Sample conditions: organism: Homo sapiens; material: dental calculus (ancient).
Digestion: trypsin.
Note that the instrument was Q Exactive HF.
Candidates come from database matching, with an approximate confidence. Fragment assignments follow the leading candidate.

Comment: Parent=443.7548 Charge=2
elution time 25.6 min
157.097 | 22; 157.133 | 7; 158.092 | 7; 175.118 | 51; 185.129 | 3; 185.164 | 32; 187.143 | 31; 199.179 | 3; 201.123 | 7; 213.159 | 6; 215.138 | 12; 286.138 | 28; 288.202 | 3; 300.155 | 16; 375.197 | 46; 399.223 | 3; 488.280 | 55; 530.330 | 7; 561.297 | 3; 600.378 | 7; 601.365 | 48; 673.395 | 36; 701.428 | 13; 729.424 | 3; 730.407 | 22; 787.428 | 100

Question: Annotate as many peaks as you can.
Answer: [(175.118, "y1 +R"), (375.197, "y3 +AE"), (488.280, "y4 +I"), (601.365, "y5 +L"), (730.407, "y6 +E"), (787.428, "y7 +G"), (157.097, "b2 +VG"), (286.138, "b3 +E"), (399.223, "b4 +L"), (158.092, "y1-17"), (157.133, "internal-IA-28"), (185.129, "internal-IA"), (300.155, "internal-GEL")]

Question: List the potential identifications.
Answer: {"VGELIAER": 0.85, "something else": 0.15}

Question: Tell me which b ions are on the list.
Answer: b2, b3 and b4.